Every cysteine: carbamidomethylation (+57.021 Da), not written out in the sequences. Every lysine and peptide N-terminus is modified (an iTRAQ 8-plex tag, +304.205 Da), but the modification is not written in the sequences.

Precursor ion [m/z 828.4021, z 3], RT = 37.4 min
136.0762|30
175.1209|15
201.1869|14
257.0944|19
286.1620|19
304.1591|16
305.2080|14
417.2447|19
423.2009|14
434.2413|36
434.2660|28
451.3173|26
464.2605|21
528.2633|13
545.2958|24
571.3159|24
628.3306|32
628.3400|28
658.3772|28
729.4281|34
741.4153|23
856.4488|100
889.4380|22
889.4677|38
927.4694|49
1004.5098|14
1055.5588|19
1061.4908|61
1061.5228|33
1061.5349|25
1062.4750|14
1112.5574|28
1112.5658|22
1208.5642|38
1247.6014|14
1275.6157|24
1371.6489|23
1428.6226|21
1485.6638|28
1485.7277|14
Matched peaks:
* 175.12 = y1 +R
* 304.16 = y2 +E
* 417.24 = y3 +L
* 545.30 = y4 +Q
* 658.38 = y5 +L
* 729.43 = y6 +A
* 889.47 = y7 +C
* 1061.49 = y9 +GD
* 1208.56 = y10 +F
* 1371.65 = y11 +Y
* 1485.66 = y13 +GG
* 571.32 = b2 +EH
* 286.16 = b2++
* 628.34 = b3 +G
* 741.42 = b4 +I
* 856.45 = b5 +D
* 927.47 = b6 +A
* 1055.56 = b8 +AG
* 1112.57 = b9 +G
* 1275.62 = b10 +Y
* 423.20 = int HGID
* 136.08 = Imm-Y
Likeliest peptide: EHGIDAAGGYFGDCALQLER
Confidence: very strong, 99%
Modified residues: only the fixed ones; Theoretical neutral mass: 2482.1854 Da; Precursor error: -0.4 ppm; Source protein: Tubulin beta chain (TUBB1, B5LX42); Position in protein: 27-46; Species: Felis catus; Neutral mass: 2482.184 Da

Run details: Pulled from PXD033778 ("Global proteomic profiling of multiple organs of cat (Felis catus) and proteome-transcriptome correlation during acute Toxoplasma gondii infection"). Origin (species): Felis catus. Recorded for this sample: time: 7 days post-infection. For digestion, trypsin was used. Mass spectrometer: TripleTOF 5600.